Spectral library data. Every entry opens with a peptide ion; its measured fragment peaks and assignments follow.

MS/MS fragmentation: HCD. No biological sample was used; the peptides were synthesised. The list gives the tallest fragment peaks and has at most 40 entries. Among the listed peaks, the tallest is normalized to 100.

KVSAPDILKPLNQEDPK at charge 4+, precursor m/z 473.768
129.1024	54	y1-H2O
130.0868	3	y1-NH3
147.1130	11	y1
183.1492	7	?
199.1806	4	?
201.1236	3	internal DI-CO
211.1442	4	b2-NH3
213.0870	16	internal PD
226.1550	13	y2-H2O
228.1706	4	b2
229.1183	3	internal DI
242.1505	3	b5^2
242.1862	9	internal LK
244.1655	100	y2
325.1868	5	internal PLN
326.1695	5	internal PDI
333.2026	4	?
339.2400	3	internal LKP
355.1248	3	?
358.2451	9	a4
359.1923	3	y3
368.2302	3	b4-H2O
369.2136	3	b4-NH3
386.2397	37	b4
470.7411	4	y8^2
488.2364	6	y4
534.7878	5	y9^2
581.8647	4	b11^2
591.3303	3	y10^2
598.3199	48	b6
616.2913	4	y5
680.2886	7	?
697.3140	14	internal PLNQED
711.4036	10	b7
808.3801	4	?
824.4886	4	b8
825.3990	6	?
923.4478	6	y8-NH3
938.4937	4	?
940.4745	19	y8
Certainty: 0.99

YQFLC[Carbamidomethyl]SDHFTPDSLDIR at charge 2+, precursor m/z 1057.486
136.0761	20	imm Y
156.0768	12	?
175.1187	14	y1
181.0970	12	?
269.1604	13	?
288.2028	100	y2
292.1292	56	b2
355.2347	8	?
382.2463	11	?
435.2234	16	?
439.1967	25	b3
453.2825	12	?
530.2988	8	?
548.3067	13	?
570.2908	14	?
603.3459	32	y5
658.3531	21	?
659.3378	32	?
676.3676	18	?
703.3821	9	?
771.4379	19	?
772.4262	9	?
789.4557	23	?
815.4308	38	y7
884.5204	9	?
911.9305	8	y15^2
912.4292	15	y15^2 isotope
916.4731	27	y8
1039.5869	19	?
1040.5785	42	?
1048.4894	14	precursor-H2O^2
1051.4268	9	b8
1063.5360	30	y9
1172.5615	8	?
1198.4978	8	b9
1200.6083	33	y10
1299.5491	10	b10
1315.6240	14	y11
1402.6497	17	y12
1562.6783	16	y13
Certainty: 0.99

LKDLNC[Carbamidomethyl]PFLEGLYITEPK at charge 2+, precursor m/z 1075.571
129.1018	25	y1-H2O
147.3991	15	?
147.4143	29	?
147.4274	18	?
147.4351	16	?
147.4420	18	?
168.5506	17	?
242.1858	17	b2
242.5812	14	?
244.1652	100	y2
355.1976	20	y3-H2O
357.2133	17	b3
385.2073	21	?
474.2559	33	y4
587.3400	23	y5
727.3436	22	b6-NH3
744.3690	55	b6
915.5552	15	?
920.5077	33	y8
1022.5205	21	?
1043.5201	17	?
1049.5546	18	y9
1053.3157	14	?
1054.4471	20	?
1056.1136	17	?
1057.5347	17	?
1058.5408	37	?
1066.5509	37	precursor-H2O^2
1067.0515	65	precursor-NH3^2
1070.8207	21	?
1191.5996	19	?
1231.6173	18	?
1378.7013	16	?
1406.7595	84	y12
1455.7047	30	?
1566.7928	39	y13
1671.0737	14	?
1680.8451	25	y14
1719.4464	15	?
1906.9727	40	b16
Certainty: 0.90